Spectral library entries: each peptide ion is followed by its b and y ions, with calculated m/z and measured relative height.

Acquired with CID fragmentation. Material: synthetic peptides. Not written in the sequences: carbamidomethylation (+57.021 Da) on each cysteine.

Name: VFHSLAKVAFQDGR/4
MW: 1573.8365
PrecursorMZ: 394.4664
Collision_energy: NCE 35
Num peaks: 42
174.087 9 y3²⁺
175.119 14 y1
192.605 4 b3²⁺
232.140 210 y2
236.121 14 b4²⁺
238.117 25 y4²⁺
247.144 19 b2
292.663 13 b5²⁺
307.503 14 y8³⁺
311.651 14 y5²⁺
318.524 15 b9³⁺
331.182 6 y9³⁺
347.167 784 y3
347.169 784 y6²⁺
367.547 241 b10³⁺
368.877 14 y10³⁺
384.203 56 b3
396.704 3 y7²⁺
410.233 394 b11³⁺
441.763 23 b8²⁺
443.574 121 y12³⁺
448.575 124 b12³⁺
460.751 56 y8²⁺
467.582 9 b13³⁺
471.235 20 b4
475.226 113 y4
477.282 96 b9²⁺
492.597 999 y13³⁺
496.270 154 y9²⁺
550.816 327 b10²⁺
552.812 31 y10²⁺
584.319 12 b5
596.328 71 y11²⁺
614.846 55 b11²⁺
622.294 21 y5
655.356 32 b6
672.359 15 b12²⁺
693.331 4 y6
783.451 6 b7
792.400 6 y7
882.520 3 b8
1100.625 1 b10

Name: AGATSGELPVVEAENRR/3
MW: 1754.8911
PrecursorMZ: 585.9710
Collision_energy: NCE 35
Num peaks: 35
166.114 1 y2²⁺
175.119 1 y1
200.103 24 b3
223.135 8 y3²⁺
301.151 53 b4
323.175 5 y5²⁺
331.220 2 y2
388.183 41 b5
437.230 1 y7²⁺
445.204 13 b6
445.263 13 y3
535.291 64 y9²⁺
574.247 731 b7
574.306 731 y4
591.833 46 y10²⁺
645.343 3 y5
656.354 101 y11²⁺
684.865 999 y12²⁺
687.331 12 b8
728.381 962 y13²⁺
774.385 1 y6
778.905 535 y14²⁺
784.384 8 b9
791.397 3 b16²⁺
814.424 71 y15²⁺
842.934 37 y16²⁺
873.454 1 y7
883.452 1 b10
972.522 2 y8
1111.563 1 b12
1182.600 1 b13
1182.659 1 y10
1311.643 1 b14
1311.702 1 y11
1425.686 1 b15

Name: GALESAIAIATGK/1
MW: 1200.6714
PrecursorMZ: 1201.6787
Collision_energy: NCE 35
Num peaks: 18
371.193 30 b4
376.219 87 y4
458.225 21 b5
489.303 244 y5
529.262 135 b6
560.340 563 y6
642.346 214 b7
673.424 191 y7
713.383 999 b8
744.461 108 y8
826.467 581 b9
831.493 340 y9
897.504 373 b10
960.536 114 y10
998.552 231 b11
1055.573 83 b12
1073.620 132 y11
1144.657 17 y12

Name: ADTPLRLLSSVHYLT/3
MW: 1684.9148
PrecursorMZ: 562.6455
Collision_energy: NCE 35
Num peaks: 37
187.071 22 b2
233.150 10 y2
267.140 1 y4²⁺
288.119 62 b3
316.674 1 y5²⁺
327.682 2 b6²⁺
360.190 11 y6²⁺
384.224 23 b7²⁺
385.172 4 b4
396.213 16 y3
403.706 39 y7²⁺
440.766 374 b8²⁺
460.248 10 y8²⁺
484.282 83 b9²⁺
498.256 7 b5
516.790 8 y9²⁺
527.798 22 b10²⁺
533.272 53 y4
577.332 5 b11²⁺
594.840 12 y10²⁺
632.340 31 y5
645.862 29 b12²⁺
651.382 25 y11²⁺
654.357 16 b6
699.909 242 y12²⁺
719.372 88 y6
727.394 155 b13²⁺
750.433 210 y13²⁺
767.441 30 b7
783.936 999 b14²⁺
806.404 327 y7
880.525 25 b8
919.488 7 y8
967.557 5 b9
1032.572 3 y9
1054.589 1 b10
1153.658 1 b11

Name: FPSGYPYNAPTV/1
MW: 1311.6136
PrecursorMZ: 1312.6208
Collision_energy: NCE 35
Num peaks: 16
387.224 68 y4
389.182 10 b4
501.267 25 y5
552.245 98 b5
649.298 112 b6
664.330 22 y6
761.383 999 y7
812.361 159 b7
924.446 96 y8
926.404 268 b8
981.468 107 y9
997.441 983 b9
1068.500 63 y10
1094.494 23 b10
1165.552 76 y11
1195.542 139 b11

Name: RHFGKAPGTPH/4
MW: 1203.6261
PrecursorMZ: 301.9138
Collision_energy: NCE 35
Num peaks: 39
127.068 19 y2²⁺
147.587 866 b2²⁺
147.750 866 b3³⁺
156.077 429 y1
166.757 7 b4³⁺
177.592 16 y3²⁺
206.103 5 y4²⁺
209.456 49 b5³⁺
221.121 157 b3²⁺
233.135 116 b6³⁺
236.466 42 y7³⁺
249.632 83 b4²⁺
253.130 334 y2
254.629 999 y5²⁺
255.473 31 y8³⁺
265.486 465 b7³⁺
284.493 196 b8³⁺
294.167 657 b2
313.680 336 b5²⁺
318.175 142 b9³⁺
349.198 732 b6²⁺
350.526 686 b10³⁺
354.177 156 y3
354.195 156 y7²⁺
382.706 808 y8²⁺
397.725 15 b7²⁺
411.199 165 y4
426.235 99 b8²⁺
441.236 57 b3
456.240 661 y9²⁺
476.759 355 b9²⁺
498.257 80 b4
508.251 270 y5
524.770 4 y10²⁺
525.286 4 b10²⁺
579.289 79 y6
626.352 6 b5
697.389 4 b6
707.383 1 y7

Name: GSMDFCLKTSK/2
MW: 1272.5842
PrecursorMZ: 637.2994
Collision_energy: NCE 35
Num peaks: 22
234.145 117 y2
276.101 29 b3
335.193 442 y3
368.705 21 y6²⁺
391.128 188 b4
442.239 334 y7²⁺
463.287 314 y4
499.752 283 y8²⁺
538.197 138 b5
565.273 999 y9²⁺
576.372 320 y5
608.789 331 y10²⁺
698.227 80 b6
736.402 721 y6
811.311 179 b7
883.471 987 y7
939.406 107 b8
998.498 635 y8
1040.454 217 b9
1127.486 159 b10
1129.538 112 y9
1216.570 2 y10

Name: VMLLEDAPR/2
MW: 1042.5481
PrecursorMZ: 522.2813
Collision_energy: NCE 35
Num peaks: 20
175.119 24 y1
229.622 6 y4²⁺
231.116 384 b2
272.172 184 y2
294.143 13 y5²⁺
343.209 104 y3
344.200 291 b3
350.685 3 y6²⁺
407.227 125 y7²⁺
457.284 223 b4
458.236 287 y4
472.747 49 y8²⁺
586.327 121 b5
587.278 612 y5
700.362 540 y6
701.354 235 b6
772.391 139 b7
813.446 999 y7
869.444 16 b8
944.487 33 y8

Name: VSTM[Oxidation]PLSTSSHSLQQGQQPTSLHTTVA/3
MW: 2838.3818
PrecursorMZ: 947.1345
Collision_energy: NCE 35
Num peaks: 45
290.171 2 y3
391.219 12 y4
415.224 4 y8²⁺
435.191 112 b4
463.751 17 y9²⁺
527.780 6 y10²⁺
528.278 109 y5
532.244 5 b5
572.769 6 b11²⁺
591.809 15 y11²⁺
616.285 2 b12²⁺
620.320 14 y12²⁺
641.362 55 y6
645.328 54 b6
684.349 68 y13²⁺
728.394 93 y7
736.856 52 b14²⁺
748.379 88 y14²⁺
800.885 194 b15²⁺
804.921 20 y15²⁺
829.396 101 b16²⁺
829.441 101 y8
833.407 24 b8
893.425 274 b17²⁺
916.966 58 y17²⁺
920.439 126 b9
926.494 999 y9
960.482 45 y18²⁺
1003.998 132 y19²⁺
1007.471 12 b10
1054.522 253 y20²⁺
1054.553 253 y10
1056.505 143 b20²⁺
1144.530 35 b11
1182.611 46 y11
1225.092 75 b23²⁺
1239.633 156 y12
1344.646 70 b13
1367.691 46 y13
1370.664 13 y26²⁺
1472.705 90 b14
1495.750 5 y14
1657.785 10 b16
1785.844 16 b17
1832.925 2 y17

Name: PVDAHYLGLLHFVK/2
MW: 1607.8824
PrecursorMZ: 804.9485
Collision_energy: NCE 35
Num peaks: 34
246.181 35 y2
312.155 99 b3
383.193 97 b4
393.250 113 y3
407.253 6 y7²⁺
463.795 6 y8²⁺
520.251 231 b5
530.309 183 y4
540.298 21 b10²⁺
545.326 35 y9²⁺
608.827 234 b11²⁺
613.856 34 y10²⁺
643.393 185 y5
649.374 220 y11²⁺
682.362 674 b12²⁺
683.315 482 b6
706.888 435 y12²⁺
731.896 935 b13²⁺
756.422 190 y13²⁺
756.477 190 y6
796.399 999 b7
813.498 223 y7
853.420 55 b8
926.582 462 y8
966.504 150 b9
1079.588 256 b10
1089.646 406 y9
1216.647 167 b11
1226.704 261 y10
1297.742 98 y11
1363.716 74 b12
1412.769 50 y12
1462.784 43 b13
1511.837 8 y13

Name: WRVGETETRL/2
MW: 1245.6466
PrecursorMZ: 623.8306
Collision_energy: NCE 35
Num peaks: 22
288.203 19 y2
310.174 18 y5²⁺
343.188 145 b2
365.188 4 b6²⁺
389.251 883 y3
403.206 8 y7²⁺
442.256 29 b3
480.233 21 b8²⁺
499.278 39 b4
518.293 30 y4
530.791 28 y9²⁺
558.283 416 b9²⁺
619.341 24 y5
628.320 75 b5
729.368 52 b6
748.384 19 y6
805.405 137 y7
858.410 999 b7
904.473 339 y8
959.458 50 b8
1060.575 1 y9
1115.559 4 b9

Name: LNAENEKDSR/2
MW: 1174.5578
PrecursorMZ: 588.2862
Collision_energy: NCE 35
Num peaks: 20
175.119 61 y1
228.134 102 b2
262.151 859 y2
299.171 58 b3
377.178 141 y3
400.201 16 b7²⁺
428.214 48 b4
439.204 35 y7²⁺
474.723 246 y8²⁺
501.230 127 b9²⁺
505.273 179 y4
531.744 264 y9²⁺
542.257 192 b5
634.315 24 y5
748.358 132 y6
799.394 152 b7
877.401 60 y7
914.421 999 b8
948.438 235 y8
1001.453 40 b9

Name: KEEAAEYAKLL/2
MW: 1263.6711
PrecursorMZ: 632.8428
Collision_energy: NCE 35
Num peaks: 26
245.186 102 y2
258.145 22 b2
265.134 1 b5²⁺
304.194 1 y5²⁺
368.716 1 y6²⁺
373.281 72 y3
387.187 23 b3
404.234 2 y7²⁺
411.187 5 b7²⁺
444.318 45 y4
446.706 5 b8²⁺
458.225 37 b4
510.753 60 b9²⁺
529.262 64 b5
567.295 999 b10²⁺
607.381 85 y5
658.304 115 b6
736.424 43 y6
807.461 41 y7
821.368 113 b7
878.498 45 y8
892.405 443 b8
1007.541 80 y9
1020.500 431 b9
1133.584 9 b10
1136.583 120 y10

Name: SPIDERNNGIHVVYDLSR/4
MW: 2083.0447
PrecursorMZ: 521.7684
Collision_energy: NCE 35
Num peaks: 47
175.119 12 y1
185.092 89 b2
188.121 1 y3²⁺
262.151 38 y2
298.176 69 b3
327.166 39 y5²⁺
330.179 1 y8³⁺
349.677 22 b6²⁺
375.235 164 y3
376.701 68 y6²⁺
411.871 243 b11³⁺
413.203 373 b4
424.895 8 y11³⁺
426.235 52 y7²⁺
444.893 544 b12³⁺
462.909 15 y12³⁺
477.916 551 b13³⁺
490.262 192 y4
492.231 28 b9²⁺
494.764 138 y8²⁺
514.943 50 y13³⁺
532.271 24 b14³⁺
542.246 29 b5
548.773 19 b10²⁺
570.613 94 b15³⁺
579.817 51 y10²⁺
608.308 46 b16³⁺
617.302 373 b11²⁺
637.318 47 b17³⁺
653.325 787 y5
666.836 999 b12²⁺
693.860 25 y12²⁺
698.347 12 b6
716.371 121 b13²⁺
752.394 340 y6
771.910 7 y13²⁺
797.902 4 b14²⁺
851.462 71 y7
855.416 42 b15²⁺
893.945 3 y15²⁺
911.958 3 b16²⁺
926.433 1 b8
950.487 1 y16²⁺
983.454 5 b9
988.521 11 y8
1096.538 22 b10
1272.670 1 y11